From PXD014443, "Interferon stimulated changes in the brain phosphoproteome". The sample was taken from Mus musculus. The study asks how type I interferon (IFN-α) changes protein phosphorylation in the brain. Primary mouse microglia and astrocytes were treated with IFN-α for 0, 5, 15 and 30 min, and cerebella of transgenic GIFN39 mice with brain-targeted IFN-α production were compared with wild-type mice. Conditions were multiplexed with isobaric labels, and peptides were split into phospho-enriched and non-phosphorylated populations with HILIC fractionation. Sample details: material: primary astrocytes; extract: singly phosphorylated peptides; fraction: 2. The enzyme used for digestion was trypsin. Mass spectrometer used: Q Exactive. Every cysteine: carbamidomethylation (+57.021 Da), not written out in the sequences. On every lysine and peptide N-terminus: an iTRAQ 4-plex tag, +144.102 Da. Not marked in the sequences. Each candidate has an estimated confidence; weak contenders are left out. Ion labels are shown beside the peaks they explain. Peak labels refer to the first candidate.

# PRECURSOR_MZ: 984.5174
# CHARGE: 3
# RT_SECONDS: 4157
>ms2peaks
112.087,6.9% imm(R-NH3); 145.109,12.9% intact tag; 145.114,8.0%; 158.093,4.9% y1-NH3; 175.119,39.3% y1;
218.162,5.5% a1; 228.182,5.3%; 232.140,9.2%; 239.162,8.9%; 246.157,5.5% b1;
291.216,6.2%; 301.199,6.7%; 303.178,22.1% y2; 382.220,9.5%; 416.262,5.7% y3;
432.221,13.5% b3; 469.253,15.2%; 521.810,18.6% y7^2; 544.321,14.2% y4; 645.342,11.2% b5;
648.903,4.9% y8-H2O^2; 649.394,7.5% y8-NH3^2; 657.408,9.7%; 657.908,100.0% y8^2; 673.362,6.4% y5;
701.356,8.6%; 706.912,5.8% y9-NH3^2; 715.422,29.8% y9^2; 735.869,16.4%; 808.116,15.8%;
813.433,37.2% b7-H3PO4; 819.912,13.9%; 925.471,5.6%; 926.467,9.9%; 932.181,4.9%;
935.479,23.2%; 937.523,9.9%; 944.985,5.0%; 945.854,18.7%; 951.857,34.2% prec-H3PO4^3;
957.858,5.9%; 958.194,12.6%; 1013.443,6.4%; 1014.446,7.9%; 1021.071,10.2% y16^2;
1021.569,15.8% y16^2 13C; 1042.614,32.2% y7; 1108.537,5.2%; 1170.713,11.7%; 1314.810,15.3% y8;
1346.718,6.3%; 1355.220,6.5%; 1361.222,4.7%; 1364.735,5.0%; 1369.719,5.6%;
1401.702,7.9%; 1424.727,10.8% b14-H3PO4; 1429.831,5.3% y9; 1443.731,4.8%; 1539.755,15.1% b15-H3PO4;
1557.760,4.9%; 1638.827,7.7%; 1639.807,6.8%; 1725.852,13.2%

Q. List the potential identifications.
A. TADGRVS[+79.9663]PAGGTLDDKPKEQLQR
Match probability: 0.98

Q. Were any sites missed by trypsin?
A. 2, located after R5 and K18.

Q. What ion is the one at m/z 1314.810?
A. The peak at m/z 1314.810 is y8: the last 8 residues (KPKEQLQR), charge 1+.

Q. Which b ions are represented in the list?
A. b1, b3 and b5.

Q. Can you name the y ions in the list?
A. y1, y2, y3, y4, y5, y7, y8, y9 and y16.